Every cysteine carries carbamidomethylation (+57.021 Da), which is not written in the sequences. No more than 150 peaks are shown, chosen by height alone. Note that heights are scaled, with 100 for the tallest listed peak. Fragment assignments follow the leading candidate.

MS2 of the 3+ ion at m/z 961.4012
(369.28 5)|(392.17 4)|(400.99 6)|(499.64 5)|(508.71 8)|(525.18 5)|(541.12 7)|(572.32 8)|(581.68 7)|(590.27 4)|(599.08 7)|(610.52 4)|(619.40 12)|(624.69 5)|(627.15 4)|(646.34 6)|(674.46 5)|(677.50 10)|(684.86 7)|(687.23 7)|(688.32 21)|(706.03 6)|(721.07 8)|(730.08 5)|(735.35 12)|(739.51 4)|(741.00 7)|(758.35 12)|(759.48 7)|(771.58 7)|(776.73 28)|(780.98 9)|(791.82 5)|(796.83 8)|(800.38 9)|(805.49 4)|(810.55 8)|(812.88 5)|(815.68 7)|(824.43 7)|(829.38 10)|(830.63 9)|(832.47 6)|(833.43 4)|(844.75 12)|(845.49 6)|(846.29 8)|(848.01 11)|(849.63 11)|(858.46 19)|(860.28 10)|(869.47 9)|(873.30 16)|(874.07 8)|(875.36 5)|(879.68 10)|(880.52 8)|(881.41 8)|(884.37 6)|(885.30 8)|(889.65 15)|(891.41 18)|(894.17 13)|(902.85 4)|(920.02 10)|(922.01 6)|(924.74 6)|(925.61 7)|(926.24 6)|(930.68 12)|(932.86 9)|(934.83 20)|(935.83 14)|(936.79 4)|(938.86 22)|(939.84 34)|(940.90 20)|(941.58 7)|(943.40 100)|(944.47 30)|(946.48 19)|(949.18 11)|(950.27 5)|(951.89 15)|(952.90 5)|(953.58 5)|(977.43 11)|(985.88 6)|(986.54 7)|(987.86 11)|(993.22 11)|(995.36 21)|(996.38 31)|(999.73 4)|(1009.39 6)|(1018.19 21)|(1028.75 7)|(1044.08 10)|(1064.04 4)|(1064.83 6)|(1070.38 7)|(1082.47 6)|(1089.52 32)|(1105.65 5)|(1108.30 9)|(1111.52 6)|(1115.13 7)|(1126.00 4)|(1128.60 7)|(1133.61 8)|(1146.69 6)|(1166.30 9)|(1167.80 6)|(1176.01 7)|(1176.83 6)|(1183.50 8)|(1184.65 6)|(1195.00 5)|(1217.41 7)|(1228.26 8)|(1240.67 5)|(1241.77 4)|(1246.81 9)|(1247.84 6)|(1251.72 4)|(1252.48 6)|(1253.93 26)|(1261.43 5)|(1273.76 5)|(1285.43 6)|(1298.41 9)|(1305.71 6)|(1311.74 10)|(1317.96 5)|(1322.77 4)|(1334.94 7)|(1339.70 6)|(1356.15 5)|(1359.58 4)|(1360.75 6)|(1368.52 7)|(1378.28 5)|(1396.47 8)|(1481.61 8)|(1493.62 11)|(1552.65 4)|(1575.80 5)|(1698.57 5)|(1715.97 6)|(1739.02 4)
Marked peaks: 590.27 (y5) | 891.41 (y7 +WD) | 758.35 (y12 2+) | 1018.19 (y16 2+) | 995.36 (b9) | 1252.48 (b11 +PC) | 1481.61 (b13 +DN) | 1552.65 (b14 +A) | 776.73 (b14 2+) | 858.46 (b15 2+ +Y) | 939.84 (b16 2+ +Y) | 996.38 (b17 2+ +L) | 1089.52 (b18 2+ +W) | 1253.93 (b21 2+ +DDV) | 572.32 (y5-H2O) | 688.32 (y6-NH3) | 986.54 (y8-H2O) | 977.43 (b9-H2O)
Putative peptide: TPTSGCDEFPCDNAYYLWDDVQTK (90%)
Calculated mass: 2881.1847 Da; Explained intensity: 22%; Backbone bonds with an ion: 12 of 23; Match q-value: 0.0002; Species: Verticillium longisporum; Residues the ladder does not order: T1-E8, P10-C11, D20-V21, Q22-K24

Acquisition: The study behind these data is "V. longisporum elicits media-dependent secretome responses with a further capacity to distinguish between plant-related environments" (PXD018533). The sample was obtained from Verticillium longisporum. Digest: trypsin. Tandem mass spectra were obtained on LTQ Orbitrap Velos by means of CID fragmentation. Fragment m/z values are accurate only to about 0.5.